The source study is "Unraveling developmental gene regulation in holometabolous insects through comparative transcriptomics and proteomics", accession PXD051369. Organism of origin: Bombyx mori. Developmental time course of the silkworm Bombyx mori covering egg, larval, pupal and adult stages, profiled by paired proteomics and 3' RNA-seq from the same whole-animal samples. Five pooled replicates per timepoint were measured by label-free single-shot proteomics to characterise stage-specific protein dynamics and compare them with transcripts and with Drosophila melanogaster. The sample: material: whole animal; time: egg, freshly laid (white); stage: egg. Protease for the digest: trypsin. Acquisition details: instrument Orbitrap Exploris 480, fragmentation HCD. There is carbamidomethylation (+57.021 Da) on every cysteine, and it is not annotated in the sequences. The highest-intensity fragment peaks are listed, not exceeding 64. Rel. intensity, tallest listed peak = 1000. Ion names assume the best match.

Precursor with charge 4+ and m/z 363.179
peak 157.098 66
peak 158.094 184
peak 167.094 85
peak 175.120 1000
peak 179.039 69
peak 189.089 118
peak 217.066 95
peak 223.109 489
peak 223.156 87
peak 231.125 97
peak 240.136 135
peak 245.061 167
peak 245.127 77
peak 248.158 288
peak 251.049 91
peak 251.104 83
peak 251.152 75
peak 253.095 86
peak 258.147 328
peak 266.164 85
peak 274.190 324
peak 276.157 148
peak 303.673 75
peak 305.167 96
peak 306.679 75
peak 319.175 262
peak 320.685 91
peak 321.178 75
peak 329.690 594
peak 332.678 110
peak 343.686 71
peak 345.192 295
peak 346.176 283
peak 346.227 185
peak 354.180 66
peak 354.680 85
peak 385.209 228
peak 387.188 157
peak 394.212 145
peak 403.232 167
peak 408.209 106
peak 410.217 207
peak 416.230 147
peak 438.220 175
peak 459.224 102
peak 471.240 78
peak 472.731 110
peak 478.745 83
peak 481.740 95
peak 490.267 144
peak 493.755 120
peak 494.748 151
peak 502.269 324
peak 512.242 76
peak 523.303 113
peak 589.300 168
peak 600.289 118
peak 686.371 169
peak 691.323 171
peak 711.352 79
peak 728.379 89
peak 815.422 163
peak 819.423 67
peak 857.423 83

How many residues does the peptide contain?
12 residues in total.

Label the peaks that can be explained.
y1 (175.120), y2 (274.190), y3 (403.232), y6 (691.323), y7 (819.423), y7++ (410.217), y8++ (478.745), b2 (251.104), y1-NH3 (158.094), a2 (223.109)

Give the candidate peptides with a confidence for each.
SYDKHKGACEVR, probability 99%

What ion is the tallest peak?
The signal at m/z 175.120 corresponds to y1, namely the last residue (R), charge 1+.